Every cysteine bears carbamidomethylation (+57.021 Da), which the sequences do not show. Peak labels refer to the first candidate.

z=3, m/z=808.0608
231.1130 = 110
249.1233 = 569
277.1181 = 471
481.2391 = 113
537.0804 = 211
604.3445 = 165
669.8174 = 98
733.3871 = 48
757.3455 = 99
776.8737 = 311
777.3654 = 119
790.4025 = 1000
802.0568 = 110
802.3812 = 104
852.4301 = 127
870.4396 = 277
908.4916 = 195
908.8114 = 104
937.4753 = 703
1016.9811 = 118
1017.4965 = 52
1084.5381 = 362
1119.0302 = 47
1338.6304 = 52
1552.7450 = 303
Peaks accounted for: y5 604.34, y6 +E 733.39, y7 +G 790.40, y8 +F 937.48, y9 +F 1084.54, y13 1552.75, y13 2+ 776.87, y17 2+ 1016.98, b2 +EF 277.12, b6 757.35, b7 +L 870.44, b11 1338.63, b11 2+ 669.82, b7-H2O 852.43, a2 249.12, prec-H2O 3+ 802.06, prec-NH3 3+ 802.38, int(ITEH) 481.24
What it could be:
* EFITEHLPQNEFFGESVRDK (prob. 0.90)
Modified residues: none
Chemical formula: C109H160N28O35
Theoretical neutral mass: 2421.1601 Da
Matched intensity: 86%
Bonds covered: 9 of 19
Species: Pseudomonas putida
Observed mass: 2421.161 Da

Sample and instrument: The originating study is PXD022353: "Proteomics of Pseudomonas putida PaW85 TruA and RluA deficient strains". Species sampled: Pseudomonas putida KT2440. Protease for the digest: trypsin. Mass spectrometer used: LTQ Orbitrap XL.